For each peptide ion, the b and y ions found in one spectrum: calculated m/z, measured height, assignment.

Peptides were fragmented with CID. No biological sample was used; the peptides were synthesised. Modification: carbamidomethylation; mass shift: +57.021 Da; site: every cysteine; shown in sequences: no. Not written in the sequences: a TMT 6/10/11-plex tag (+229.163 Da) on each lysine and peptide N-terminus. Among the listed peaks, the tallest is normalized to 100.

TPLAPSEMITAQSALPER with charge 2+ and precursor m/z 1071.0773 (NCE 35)
	331.218|14 b1
	401.214|8 y3
	514.298|5 y4
	541.355|19 b3
	585.336|4 y5
	612.392|35 b4
	672.367|7 y6
	673.343|2 y12(2+)
	765.385|2 y14(2+)
	796.477|2 b6
	800.426|7 y7
	871.463|9 y8
	905.972|5 y17(2+)
	925.519|8 b7
	972.511|19 y9
	1056.560|3 b8
	1085.595|9 y10
	1169.644|7 b9
	1216.635|15 y11
	1270.691|3 b10
	1341.729|3 b11
	1345.678|4 y12
	1432.710|5 y13
	1469.787|3 b12
	1529.763|100 y14
	1556.819|2 b13
	1600.800|17 y15
	1627.856|2 b14
	1713.884|3 y16
	1740.940|8 b15
	1810.937|60 y17
	1967.036|3 b17

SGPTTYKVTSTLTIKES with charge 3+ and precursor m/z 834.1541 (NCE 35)
	317.202|11 b1
	374.224|8 b2
	471.276|8 b3
	572.324|8 b4
	592.350|50 y3
	597.350|100 b7(2+)
	646.884|74 b8(2+)
	673.372|16 b5
	697.408|53 b9(2+)
	705.434|26 y4
	740.924|53 b10(2+)
	791.448|42 b11(2+)
	806.482|74 y5
	847.990|39 b12(2+)
	898.514|76 b13(2+)
	914.545|18 y12(2+)
	919.566|34 y6
	955.056|13 b14(2+)
	965.069|11 y13(2+)
	1020.614|32 y7
	1064.119|39 y15(2+)
	1092.630|53 y16(2+)
	1107.646|42 y8
	1193.693|3 b7
	1208.694|61 y9
	1292.761|3 b8
	1307.762|21 y10
	1581.889|3 b11

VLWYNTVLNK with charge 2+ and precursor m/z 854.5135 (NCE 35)
	329.239|71 b1
	376.276|31 y1
	442.323|100 b2
	490.319|49 y2
	603.403|87 y3
	628.402|81 b3
	690.398|5 y9(2+)
	702.471|38 y4
	791.465|52 b4
	803.519|36 y5
	905.508|30 b5
	917.562|69 y6
	1006.556|28 b6
	1080.625|100 y7
	1105.624|38 b7
	1218.708|32 b8
	1266.704|80 y8
	1332.751|18 b9
	1379.788|79 y9

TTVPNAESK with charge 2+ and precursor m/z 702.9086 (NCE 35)
	331.218|7 b1
	376.276|6 y1
	432.266|19 b2
	437.745|1 y6(2+)
	463.308|17 y2
	487.279|13 y7(2+)
	531.334|41 b3
	592.350|4 y3
	663.387|4 y4
	742.430|2 b5
	777.430|2 y5
	813.467|3 b6
	874.483|100 y6
	942.509|12 b7
	973.552|7 y7
	1029.541|3 b8
	1074.599|11 y8

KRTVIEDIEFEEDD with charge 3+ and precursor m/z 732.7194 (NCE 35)
	249.072|6 y2
	378.114|3 y3
	472.326|6 b4(2+)
	507.157|5 y4
	528.868|14 b5(2+)
	587.428|2 b1
	593.390|18 b6(2+)
	650.903|87 b7(2+)
	654.225|10 y5
	707.445|28 b8(2+)
	771.966|100 b9(2+)
	783.268|3 y6
	845.501|60 b10(2+)
	896.352|9 y7
	910.022|84 b11(2+)
	943.645|2 b4
	974.543|61 b12(2+)
	1011.379|2 y8
	1032.057|7 b13(2+)